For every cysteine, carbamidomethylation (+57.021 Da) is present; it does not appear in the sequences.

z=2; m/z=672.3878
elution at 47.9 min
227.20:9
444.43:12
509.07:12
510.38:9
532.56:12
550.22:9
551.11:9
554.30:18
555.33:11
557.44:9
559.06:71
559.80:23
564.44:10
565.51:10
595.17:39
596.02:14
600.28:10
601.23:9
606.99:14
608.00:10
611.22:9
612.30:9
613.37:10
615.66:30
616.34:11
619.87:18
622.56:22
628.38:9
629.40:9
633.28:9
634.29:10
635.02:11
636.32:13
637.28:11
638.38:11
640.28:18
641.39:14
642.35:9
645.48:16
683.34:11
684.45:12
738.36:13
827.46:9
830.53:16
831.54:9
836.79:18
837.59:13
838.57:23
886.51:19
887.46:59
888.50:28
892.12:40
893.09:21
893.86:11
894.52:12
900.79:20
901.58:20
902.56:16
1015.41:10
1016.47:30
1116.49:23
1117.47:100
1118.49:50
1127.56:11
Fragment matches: 554.30 (y5); 683.34 (y6 +E); 830.53 (y7 +F); 887.46 (y8 +G); 444.43 (y8(2+)); 1016.47 (y9 +E); 1117.47 (y10 +T); 559.06 (y10(2+)); 615.66 (y11(2+) +I); 227.20 (b2 +II); 831.54 (y7 M+1); 888.50 (y8 M+1); 1118.49 (y10 M+1)
Candidate peptides:
* IITEGFEAAK(+4.03)EK(+4.03) (0.99)
PTMs: a SILAC label on K10 and a SILAC label on K12
Elemental formula: C60H90[2H]8N14O20
Calculated mass: 1342.7584 Da
Matched intensity: 38%
Source protein: T-complex protein 1 subunit zeta (CCT6A, P40227)
Residues: 118-129
Observed mass: 1342.761 Da
Order taken from the database: A8-K12

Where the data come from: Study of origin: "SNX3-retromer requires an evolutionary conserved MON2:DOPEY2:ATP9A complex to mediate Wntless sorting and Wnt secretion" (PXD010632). Taxonomy: Homo sapiens. Experimental condition: strain: RPE-1; material: cell lysate; extract: GFP nanotrap immunoprecipitation; silac channels: GFP (light), GFP-SNX3 (medium), GFP-SNX12 (heavy). The sample was digested using trypsin. Acquired on LTQ Orbitrap Velos with CID. Low-resolution MS/MS; allow 0.5 m/z on fragment masses.